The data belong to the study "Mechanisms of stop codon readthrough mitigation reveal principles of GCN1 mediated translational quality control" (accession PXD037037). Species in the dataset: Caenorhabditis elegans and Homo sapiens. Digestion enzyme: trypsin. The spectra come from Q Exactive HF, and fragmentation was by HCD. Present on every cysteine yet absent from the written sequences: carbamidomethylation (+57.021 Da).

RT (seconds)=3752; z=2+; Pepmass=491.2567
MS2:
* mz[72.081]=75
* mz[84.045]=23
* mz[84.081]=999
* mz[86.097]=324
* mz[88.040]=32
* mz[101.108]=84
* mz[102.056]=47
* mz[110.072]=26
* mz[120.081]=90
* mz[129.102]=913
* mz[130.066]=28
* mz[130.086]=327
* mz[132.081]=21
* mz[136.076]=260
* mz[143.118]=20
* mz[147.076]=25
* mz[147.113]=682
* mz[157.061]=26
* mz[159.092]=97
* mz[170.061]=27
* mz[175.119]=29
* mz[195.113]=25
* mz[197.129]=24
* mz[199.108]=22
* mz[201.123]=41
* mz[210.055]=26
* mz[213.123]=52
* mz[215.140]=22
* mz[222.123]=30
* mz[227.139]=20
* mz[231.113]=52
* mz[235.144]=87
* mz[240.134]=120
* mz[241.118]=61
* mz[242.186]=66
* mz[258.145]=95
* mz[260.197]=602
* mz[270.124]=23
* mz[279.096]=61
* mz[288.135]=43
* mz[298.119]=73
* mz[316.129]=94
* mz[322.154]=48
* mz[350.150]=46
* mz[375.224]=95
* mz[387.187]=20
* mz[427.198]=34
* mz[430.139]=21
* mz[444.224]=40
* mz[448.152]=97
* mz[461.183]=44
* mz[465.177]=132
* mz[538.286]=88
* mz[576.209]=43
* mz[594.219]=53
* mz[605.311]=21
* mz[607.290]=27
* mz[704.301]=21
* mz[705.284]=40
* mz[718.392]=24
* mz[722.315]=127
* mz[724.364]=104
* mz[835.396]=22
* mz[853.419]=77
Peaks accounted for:
  84.045 immonium E-H2O
  84.081 immonium K-NH3
  86.097 immonium L/I
  88.040 immonium D
  101.108 a1
  102.056 immonium E
  129.102 y1-H2O
  130.086 y1-NH3
  136.076 immonium Y
  147.113 y1
  159.092 immonium W
  240.134 b2-H2O
  241.118 b2-NH3
  242.186 y2-H2O
  258.145 b2
  260.197 y2
  279.096 internal-YD
  288.135 internal-EW-CO
  298.119 internal-EW-H2O
  316.129 internal-EW
  322.154 internal-WY-CO
  350.150 internal-WY
  375.224 y3
  427.198 b3-NH3
  444.224 b3
  465.177 internal-WYD
  538.286 y4
  594.219 internal-EWYD
  607.290 b4
  704.301 b5-H2O
  705.284 b5-NH3
  722.315 b5
  724.364 y5
  835.396 b6
Peptide candidates:
#1 KEWYDIK (0.99)
Formula: C47H68N10O13
Matched intensity: 84%
Protein: Small ribosomal subunit protein eS1 (rps-3A, P48154)
Protein positions: 26-32
Organism: Caenorhabditis elegans